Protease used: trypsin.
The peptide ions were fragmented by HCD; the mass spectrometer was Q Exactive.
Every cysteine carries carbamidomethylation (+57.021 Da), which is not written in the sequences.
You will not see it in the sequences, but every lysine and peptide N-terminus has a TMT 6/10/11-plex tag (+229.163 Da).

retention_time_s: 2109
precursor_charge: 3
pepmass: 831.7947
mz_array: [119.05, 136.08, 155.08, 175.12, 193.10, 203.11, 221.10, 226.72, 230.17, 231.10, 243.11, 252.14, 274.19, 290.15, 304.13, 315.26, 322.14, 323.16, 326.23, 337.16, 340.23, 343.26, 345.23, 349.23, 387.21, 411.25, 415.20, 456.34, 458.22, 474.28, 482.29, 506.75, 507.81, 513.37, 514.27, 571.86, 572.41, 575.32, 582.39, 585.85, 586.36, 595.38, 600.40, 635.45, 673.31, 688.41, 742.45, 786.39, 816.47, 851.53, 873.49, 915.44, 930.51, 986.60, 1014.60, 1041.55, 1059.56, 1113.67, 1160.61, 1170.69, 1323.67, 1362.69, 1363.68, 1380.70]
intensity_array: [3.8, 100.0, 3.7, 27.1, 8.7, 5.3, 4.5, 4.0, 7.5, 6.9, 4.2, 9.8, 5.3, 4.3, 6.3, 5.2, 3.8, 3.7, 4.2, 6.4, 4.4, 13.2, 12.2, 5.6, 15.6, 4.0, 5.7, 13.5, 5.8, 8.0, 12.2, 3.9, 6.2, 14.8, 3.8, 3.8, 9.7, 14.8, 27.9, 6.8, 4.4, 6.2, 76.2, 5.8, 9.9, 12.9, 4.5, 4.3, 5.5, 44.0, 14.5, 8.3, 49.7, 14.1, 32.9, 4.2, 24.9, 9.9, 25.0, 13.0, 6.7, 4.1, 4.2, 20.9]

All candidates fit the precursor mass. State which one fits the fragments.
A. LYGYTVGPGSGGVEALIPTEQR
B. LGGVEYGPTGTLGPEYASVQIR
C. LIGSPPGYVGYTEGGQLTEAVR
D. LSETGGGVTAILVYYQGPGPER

C, sequence LIGSPPGYVGYTEGGQLTEAVR. Per candidate, the matched b and y ions number 2 for A, 3 for B, 21 for C and 4 for D.

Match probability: 0.99
Ion assignments: 136.08 imm Y, 600.40 b(4), 930.51 y(9), 851.53 b(7), 1014.60 b(8), 582.39 b(4)-H2O, 175.12 y(1), 1160.61 y(11), 1059.56 y(10), 1380.70 y(13), 513.37 b(3), 575.32 y(5), 873.49 y(8), 986.60 a(8), 456.34 b(2), 343.26 b(1), 1170.69 b(10), 688.41 y(6), 345.23 y(3), 1113.67 b(9), 252.14 PPG internal, 572.41 a(4), 193.10 GY-CO internal, 474.28 y(4), 230.17 tag ion, 231.10 TE internal, 1323.67 y(12), 304.13 GYT-H2O internal, 415.20 PPGY internal, 816.47 y(7), 203.11 TE-CO internal, 274.19 y(2), 315.26 a(1), 221.10 GY internal, 243.11 GGQ internal, 1363.68 y(13)-H2O M+1, 1041.55 y(10)-H2O, 1362.69 y(13)-H2O, 322.14 GYT internal, 514.27 PPGYV internal, 155.08 PG internal